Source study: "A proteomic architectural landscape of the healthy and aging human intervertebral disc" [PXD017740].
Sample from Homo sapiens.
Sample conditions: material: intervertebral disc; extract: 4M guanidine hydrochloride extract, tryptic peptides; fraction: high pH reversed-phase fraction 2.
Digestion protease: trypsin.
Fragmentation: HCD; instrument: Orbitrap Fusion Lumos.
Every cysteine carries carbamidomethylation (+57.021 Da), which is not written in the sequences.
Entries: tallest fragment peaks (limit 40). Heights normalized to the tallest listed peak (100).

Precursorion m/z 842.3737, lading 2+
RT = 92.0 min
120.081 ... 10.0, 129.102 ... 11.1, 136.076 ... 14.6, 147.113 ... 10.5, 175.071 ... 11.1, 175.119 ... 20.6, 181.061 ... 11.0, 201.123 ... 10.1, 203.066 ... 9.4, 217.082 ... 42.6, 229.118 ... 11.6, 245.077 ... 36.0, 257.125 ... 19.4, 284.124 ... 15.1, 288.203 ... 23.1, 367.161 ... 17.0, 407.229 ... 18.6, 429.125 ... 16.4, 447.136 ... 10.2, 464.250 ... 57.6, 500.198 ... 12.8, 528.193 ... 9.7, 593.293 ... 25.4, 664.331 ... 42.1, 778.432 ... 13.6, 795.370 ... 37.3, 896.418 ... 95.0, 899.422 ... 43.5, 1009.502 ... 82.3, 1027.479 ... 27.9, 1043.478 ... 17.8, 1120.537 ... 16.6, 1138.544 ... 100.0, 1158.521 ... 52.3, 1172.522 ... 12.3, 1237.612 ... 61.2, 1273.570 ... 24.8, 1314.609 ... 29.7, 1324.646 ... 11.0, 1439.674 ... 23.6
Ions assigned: y1 +K at 147.113, y3 +PY at 407.229, y4 +G at 464.250, y5 +E at 593.293, y6 +A at 664.331, y7 +M at 795.370, y8 +T at 896.418, y9 +L at 1009.502, y10 +E at 1138.544, y11 +V at 1237.612, y12 +S at 1324.646, y13 +N[Deamidated] at 1439.674, b2 +DE at 245.077, b4 +N[Deamidated]S at 447.136, y1-H2O at 129.102, y10-H2O at 1120.537, b4-H2O at 429.125, b5-H2O at 528.193, a2 at 217.082, internal N[Deamidated]S-CO at 175.071, internal VE-CO at 201.123, internal N[Deamidated]S at 203.066, internal VE at 229.118, internal EGP at 284.124, imm(Y) at 136.076
Candidate sequences:
1. DEN[Deamidated]SVELTMAEGPYK (prob. 99%)
Modified residues: deamidation on N3 | Chemical formula: C71H110N16O29S | Calculated monoisotopic mass: 1682.7345 Da | Precursor error: -1.0 ppm | Protein: Neutral alpha-glucosidase AB (GANAB, Q14697) | Precursor neutral mass: 1682.733 Da | Order not shown by the fragments: D1-E2, P13-Y14